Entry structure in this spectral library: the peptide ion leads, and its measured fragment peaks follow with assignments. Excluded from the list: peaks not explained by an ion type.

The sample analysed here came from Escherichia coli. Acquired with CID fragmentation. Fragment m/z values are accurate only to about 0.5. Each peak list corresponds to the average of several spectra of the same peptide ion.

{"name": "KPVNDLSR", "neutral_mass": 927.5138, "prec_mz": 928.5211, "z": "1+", "peaks": [[375.3, 199, "y3"], [376.3, 23, "y3 isotope"], [703.3, 113, "y6"], [754.3, 116, "b7"], [755.4, 45, "b7 isotope"], [910.5, 1000, "parent-H2O"]]}
Assignment confidence: confident, 99%

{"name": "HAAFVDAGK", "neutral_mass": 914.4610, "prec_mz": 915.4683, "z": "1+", "peaks": [[427.2, 113, "b4"], [428.4, 27, "b4 isotope"], [489.3, 100, "y5"], [490.3, 29, "y5 isotope"], [526.2, 459, "b5"], [527.2, 85, "b5 isotope"], [613.3, 113, "a6"], [623.2, 200, "b6-H2O"], [624.3, 79, "b6-H2O isotope"], [636.3, 227, "y6"], [637.3, 93, "y6 isotope"], [641.2, 631, "b6"], [642.3, 215, "b6 isotope"], [684.3, 131, "a7"], [694.3, 129, "b7-H2O"], [707.3, 429, "y7"], [708.3, 149, "y7 isotope"], [712.3, 661, "b7"], [713.3, 231, "b7 isotope"], [769.2, 469, "b8"], [770.3, 193, "b8 isotope"], [778.3, 202, "y8"], [779.3, 82, "y8 isotope"], [897.3, 1000, "parent-H2O"]]}
Assignment confidence: confident, 99%

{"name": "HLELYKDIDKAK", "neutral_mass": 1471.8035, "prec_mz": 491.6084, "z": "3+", "peaks": [[251.1, 53, "b2"], [380.1, 28, "b3"], [450.4, 122, "b7 2+"], [461.4, 25, "y4"], [485.6, 1000, "parent-H2O 3+"], [564.4, 149, "b9 2+"], [574.4, 42, "y5"], [628.5, 97, "b10 2+"], [656.2, 130, "b5"], [659.5, 97, "y11-H2O 2+"], [664.1, 142, "b11 2+"], [668.6, 157, "y11 2+"], [689.4, 84, "y6"]]}
Assignment confidence: confident, 99%

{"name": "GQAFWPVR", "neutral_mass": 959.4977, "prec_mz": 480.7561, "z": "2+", "peaks": [[169.0, 49, "b2-NH3"], [175.2, 45, "y1"], [186.1, 200, "b2"], [257.1, 149, "b3"], [371.3, 613, "y3"], [372.3, 46, "y3 isotope"], [376.2, 87, "a4"], [539.3, 25, "y4-H2O"], [557.2, 1000, "y4"], [590.2, 373, "b5"], [591.2, 56, "b5 isotope"], [704.4, 666, "y5"], [705.4, 90, "y5 isotope"], [775.4, 855, "y6"], [776.5, 141, "y6 isotope"], [786.3, 92, "b7"]]}
Assignment confidence: confident, 99%

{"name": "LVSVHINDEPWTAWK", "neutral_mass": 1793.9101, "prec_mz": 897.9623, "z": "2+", "peaks": [[333.2, 192, "y2"], [505.4, 141, "y4"], [508.3, 89, "a5"], [536.3, 287, "b5"], [649.4, 412, "b6"], [650.5, 169, "b6 isotope"], [698.9, 1000, "y11 2+"], [748.5, 203, "y12 2+"], [788.4, 727, "y6"], [789.4, 332, "y6 isotope"], [792.1, 622, "y13 2+"], [878.5, 868, "b8"], [879.5, 344, "b8 isotope"], [917.4, 217, "y7"], [918.4, 119, "y7 isotope"], [989.5, 116, "b9-H2O"], [1007.4, 503, "b9"], [1008.5, 212, "b9 isotope"], [1032.5, 164, "y8"], [1033.4, 122, "y8 isotope"], [1146.4, 973, "y9"], [1147.5, 750, "y9 isotope"], [1259.5, 775, "y10"], [1260.5, 500, "y10 isotope"], [1290.7, 122, "b11"], [1291.6, 99, "b11 isotope"], [1396.7, 526, "y11"], [1397.5, 302, "y11 isotope"], [1444.7, 116, "b13-H2O"], [1445.6, 122, "b13-NH3"], [1462.7, 250, "b13"]]}
Assignment confidence: confident, 99%

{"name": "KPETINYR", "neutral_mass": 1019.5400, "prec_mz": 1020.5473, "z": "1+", "peaks": [[666.4, 435, "y5"], [795.5, 198, "y6"], [828.5, 47, "b7-H2O"], [846.5, 181, "b7"], [847.6, 29, "b7 isotope"], [892.3, 84, "y7"], [1002.5, 1000, "parent-H2O"]]}
Assignment confidence: confident, 99%